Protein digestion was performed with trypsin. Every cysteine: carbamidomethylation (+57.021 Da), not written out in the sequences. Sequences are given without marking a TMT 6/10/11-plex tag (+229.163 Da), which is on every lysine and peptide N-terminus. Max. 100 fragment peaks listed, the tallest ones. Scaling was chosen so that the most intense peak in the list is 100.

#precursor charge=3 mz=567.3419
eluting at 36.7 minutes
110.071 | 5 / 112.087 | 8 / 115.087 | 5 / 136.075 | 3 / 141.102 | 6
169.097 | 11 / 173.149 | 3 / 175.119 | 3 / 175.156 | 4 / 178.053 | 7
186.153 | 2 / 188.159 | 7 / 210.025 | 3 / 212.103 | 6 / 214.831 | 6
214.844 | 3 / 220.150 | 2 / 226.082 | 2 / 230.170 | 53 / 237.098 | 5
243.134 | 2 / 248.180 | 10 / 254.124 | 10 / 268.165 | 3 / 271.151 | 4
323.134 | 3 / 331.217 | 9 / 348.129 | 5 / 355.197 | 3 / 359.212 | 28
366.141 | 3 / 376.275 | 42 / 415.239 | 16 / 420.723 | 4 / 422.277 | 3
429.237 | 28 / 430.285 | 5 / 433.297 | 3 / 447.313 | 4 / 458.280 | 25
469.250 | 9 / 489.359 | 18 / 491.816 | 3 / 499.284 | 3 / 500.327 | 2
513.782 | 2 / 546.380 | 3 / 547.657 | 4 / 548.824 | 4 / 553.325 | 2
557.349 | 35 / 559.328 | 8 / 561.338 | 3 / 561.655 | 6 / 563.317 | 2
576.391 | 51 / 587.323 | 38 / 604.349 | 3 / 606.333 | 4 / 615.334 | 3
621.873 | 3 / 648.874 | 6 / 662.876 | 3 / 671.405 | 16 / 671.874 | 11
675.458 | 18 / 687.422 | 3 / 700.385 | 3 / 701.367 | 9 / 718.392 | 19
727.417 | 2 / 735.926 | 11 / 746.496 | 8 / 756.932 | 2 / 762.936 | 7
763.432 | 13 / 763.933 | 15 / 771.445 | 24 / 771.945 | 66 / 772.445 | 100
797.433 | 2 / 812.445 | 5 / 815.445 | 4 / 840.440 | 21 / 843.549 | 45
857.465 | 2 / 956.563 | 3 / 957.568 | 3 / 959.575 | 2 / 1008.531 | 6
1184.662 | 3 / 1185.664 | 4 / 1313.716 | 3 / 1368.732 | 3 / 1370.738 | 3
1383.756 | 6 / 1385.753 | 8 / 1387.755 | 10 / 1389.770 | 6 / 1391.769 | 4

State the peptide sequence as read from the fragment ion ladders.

Precursor m/z 567.3419 at 3+ works out to 1699.004 Da neutral mass.

For the y series, read from the C-terminus and start from water plus a proton (19.018):
y1 376.275: +357.257 = K(+229.16)
y2 489.359: +113.084 = L/I
y3 576.391: +87.032 = S
y4 675.458: +99.067 = V
y5 746.496: +71.038 = A
y6 843.549: +97.053 = P
From the last y ion to the whole peptide (MH+): 856.46 = a gap, not read here

b series | from N-terminus | start H+ (1.007):
b1 359.212: +358.205 = E with the terminal +229.16
b2 458.280: +99.068 = V
b3 587.323: +129.043 = E
b4 701.367: +114.044 = N
b5 857.465: +156.098 = R

Match: EVENRPAVSLK, calculated mass 1699.003 Da. Note that the steps do not separate L from I.

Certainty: 99%
Peak annotations:
- imm. R-NH3, 112.087
- int(PA-CO), 141.102
- int(PA), 169.097
- whole tag, 230.170
- int(PAV), 268.165
- int(NR), 271.151
- a1, 331.217
- int(PAVS), 355.197
- b1, 359.212
- y1, 376.275
- b5-NH3^2, 420.723
- y6^2, 422.277
- b5^2, 429.237
- a2, 430.285
- b2, 458.280
- b6-NH3^2, 469.250
- y2, 489.359
- y7-NH3^2, 491.816
- y7^2, 500.327
- y8^2, 557.349
- a3, 559.328
- precursor-H2O^3, 561.338
- y3, 576.391
- b3, 587.323
- b9^2, 606.333
- y9^2, 621.873
- b10^2, 662.876
- y10^2, 671.405
- y4, 675.458
- b4, 701.367
- y5, 746.496
- b5-NH3, 840.440
- y6, 843.549
- b5, 857.465
- b7-NH3, 1008.531